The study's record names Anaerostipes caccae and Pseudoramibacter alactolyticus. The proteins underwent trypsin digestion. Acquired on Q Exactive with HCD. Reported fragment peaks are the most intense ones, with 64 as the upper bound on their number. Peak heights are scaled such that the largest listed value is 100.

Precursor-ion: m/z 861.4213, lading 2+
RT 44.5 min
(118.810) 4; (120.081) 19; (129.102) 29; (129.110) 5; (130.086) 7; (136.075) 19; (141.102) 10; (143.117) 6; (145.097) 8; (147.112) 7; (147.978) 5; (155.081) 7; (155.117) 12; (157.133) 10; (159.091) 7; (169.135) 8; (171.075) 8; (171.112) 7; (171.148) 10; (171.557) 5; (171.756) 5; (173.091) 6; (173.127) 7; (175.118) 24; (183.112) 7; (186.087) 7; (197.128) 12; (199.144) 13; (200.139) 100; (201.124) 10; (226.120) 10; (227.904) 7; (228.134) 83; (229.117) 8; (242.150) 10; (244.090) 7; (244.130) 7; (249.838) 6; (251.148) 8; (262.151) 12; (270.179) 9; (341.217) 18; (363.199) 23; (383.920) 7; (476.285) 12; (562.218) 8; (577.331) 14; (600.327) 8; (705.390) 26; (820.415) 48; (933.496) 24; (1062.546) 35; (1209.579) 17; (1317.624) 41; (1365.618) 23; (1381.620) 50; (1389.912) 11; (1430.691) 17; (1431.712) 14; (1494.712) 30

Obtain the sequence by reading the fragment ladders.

The precursor is at m/z 861.4213, its charge is 2+, and its neutral mass is 1720.828 Da.

y ions, from the C-terminus, starting at water plus a proton (19.018):
y1 175.118: +156.100 = R
y2 262.151: +87.033 = S
y3 363.199: +101.048 = T
y4 476.285: +113.086 = L/I
y5 577.331: +101.046 = T
y6 705.390: +128.059 = Q
y7 820.415: +115.025 = D
y8 933.496: +113.081 = L/I
y9 1062.546: +129.050 = E
y10 1209.579: +147.033 = M(+15.99)
y12 1381.620: +172.041 = tentatively D + G, order unknown
y13 1494.712: +113.092 = L/I
Intact peptide (MH+) less the final y ion: 227.12 = tentatively A + R, or L/I + N, or Q + V, order unknown

b series read N-terminus first; origin at a proton (1.007):
b2 228.134: +227.127 = tentatively A + R, or L/I + N, or Q + V, order unknown
b3 341.217: +113.083 = L/I

What the steps support is <227.127>L<172.041>M(ox)ELDQTLTSR; they leave the rest open. Mass does not tell L from I, so L stands for either.

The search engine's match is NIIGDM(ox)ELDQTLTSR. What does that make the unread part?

The gap of 227.127 is NI, calculated 227.127.
The gap of 172.041 is GD, calculated 172.048.
The peptide's calculated mass is 1720.830 Da.

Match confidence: 99%
Explained peaks:
143.117	int IG-CO
171.112	int IG
175.118	y1
200.139	a2
201.124	int LD-CO
228.134	b2
229.117	int LD
262.151	y2
341.217	b3
363.199	y3
476.285	y4
577.331	y5
705.390	y6
820.415	y7
933.496	y8
1062.546	y9
1209.579	y10
1317.624	y12-CH4SO
1381.620	y12
1494.712	y13